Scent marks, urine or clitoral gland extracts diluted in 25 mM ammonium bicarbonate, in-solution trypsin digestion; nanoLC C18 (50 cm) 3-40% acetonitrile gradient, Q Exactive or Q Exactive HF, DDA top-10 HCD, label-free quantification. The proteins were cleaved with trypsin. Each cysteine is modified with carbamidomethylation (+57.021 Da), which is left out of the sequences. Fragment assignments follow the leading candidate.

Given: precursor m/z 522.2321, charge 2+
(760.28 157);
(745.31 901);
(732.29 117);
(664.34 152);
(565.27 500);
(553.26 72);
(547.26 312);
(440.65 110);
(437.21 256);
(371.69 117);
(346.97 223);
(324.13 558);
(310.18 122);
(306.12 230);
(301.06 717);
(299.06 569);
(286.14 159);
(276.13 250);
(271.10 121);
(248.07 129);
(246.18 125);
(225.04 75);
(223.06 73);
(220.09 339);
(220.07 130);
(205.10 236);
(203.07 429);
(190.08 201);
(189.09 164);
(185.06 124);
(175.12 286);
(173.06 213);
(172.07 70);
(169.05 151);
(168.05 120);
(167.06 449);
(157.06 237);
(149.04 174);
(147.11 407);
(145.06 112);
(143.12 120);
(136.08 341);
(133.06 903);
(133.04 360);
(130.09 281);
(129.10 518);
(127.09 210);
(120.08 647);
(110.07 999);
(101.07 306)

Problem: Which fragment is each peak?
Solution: 133.06 -> y1 +N; 220.09 -> y2 +S; 324.13 -> b3 +EGH; 437.21 -> b4 +L; 565.27 -> b5 +Q; 664.34 -> b6 +V; 203.07 -> y2-NH3; 306.12 -> b3-H2O; 547.26 -> b5-H2O; 101.07 -> immonium Q; 110.07 -> immonium H; 133.04 -> immonium C(cam)

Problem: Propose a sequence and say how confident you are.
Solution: EGHLQVCSN
ID confidence: 0.99

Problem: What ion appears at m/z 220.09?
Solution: m/z: 220.09 | Ion: y2 | Description: the last 2 residues (SN), charge 1+

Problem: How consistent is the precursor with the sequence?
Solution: The error is -0.5 ppm relative to the theoretical m/z of 522.2324.

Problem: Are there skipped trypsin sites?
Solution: It has none.